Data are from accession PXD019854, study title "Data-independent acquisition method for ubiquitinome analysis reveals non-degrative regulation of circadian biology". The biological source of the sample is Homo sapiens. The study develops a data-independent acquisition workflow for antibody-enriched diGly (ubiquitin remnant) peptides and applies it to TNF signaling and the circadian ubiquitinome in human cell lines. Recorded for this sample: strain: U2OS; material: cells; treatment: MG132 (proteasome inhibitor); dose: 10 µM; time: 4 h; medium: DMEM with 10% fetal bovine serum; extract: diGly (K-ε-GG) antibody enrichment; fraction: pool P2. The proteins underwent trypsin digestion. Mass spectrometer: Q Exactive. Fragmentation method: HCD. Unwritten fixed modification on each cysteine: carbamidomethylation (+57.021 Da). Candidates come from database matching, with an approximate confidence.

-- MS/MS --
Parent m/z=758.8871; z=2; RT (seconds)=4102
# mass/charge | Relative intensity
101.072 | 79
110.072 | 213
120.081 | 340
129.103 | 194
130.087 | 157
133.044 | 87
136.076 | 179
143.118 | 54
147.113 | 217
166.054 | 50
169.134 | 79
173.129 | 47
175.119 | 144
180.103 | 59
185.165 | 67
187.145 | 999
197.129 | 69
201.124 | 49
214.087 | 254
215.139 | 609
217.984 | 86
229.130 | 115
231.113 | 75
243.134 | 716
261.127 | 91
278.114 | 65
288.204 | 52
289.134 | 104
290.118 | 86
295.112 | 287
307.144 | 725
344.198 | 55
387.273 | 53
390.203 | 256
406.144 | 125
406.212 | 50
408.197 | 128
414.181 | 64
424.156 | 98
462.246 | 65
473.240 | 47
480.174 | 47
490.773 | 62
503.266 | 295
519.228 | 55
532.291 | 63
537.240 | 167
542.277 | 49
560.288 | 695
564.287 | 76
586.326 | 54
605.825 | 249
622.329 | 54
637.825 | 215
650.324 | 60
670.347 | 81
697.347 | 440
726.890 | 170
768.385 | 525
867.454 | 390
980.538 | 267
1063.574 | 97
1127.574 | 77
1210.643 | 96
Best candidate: LEFM[Oxidation]LVAHGPVCK (prob. 0.99)
Modified residues: oxidation on M4; Theoretical neutral mass: 1515.7578 Da; Backbone bonds with an ion: 11 of 12; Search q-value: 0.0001; Source protein: Fos-related antigen 2 (FOSL2, P15408); Measured neutral mass: 1515.760 Da; Stretches of unproven order: L1-E2
Fragment matches:
y2	307.144
b2	243.134
y5	560.288
a2	215.139
y7	768.385
y6	697.347
y8	867.454
immonium F	120.081
y4	503.266
int. FM[Oxidation]	295.112
y9	980.538
b3	390.203
b11^2	605.825
y1	147.113
y11^2	637.825
immonium H	110.072
y1-18	129.103
p-64^2	726.890
b4	537.240
y1-17	130.087
int. FM[Oxidation]L	408.197
int. EFM[Oxidation]-18	406.144
y2-18	289.134
int. EFM[Oxidation]	424.156
y10-64	1063.574
b11	1210.643
int. M[Oxidation]L	261.127
immonium C(cam)	133.044
y2-17	290.118
int. PV-28	169.134
y10	1127.574
y10^2	564.287
int. PV	197.129
int. GPVC	414.181
y10-64^2	532.291
y9^2	490.773
b5	650.324
b4-18	519.228
a5	622.329
b5-64	586.326
y3	406.212
b4-64	473.240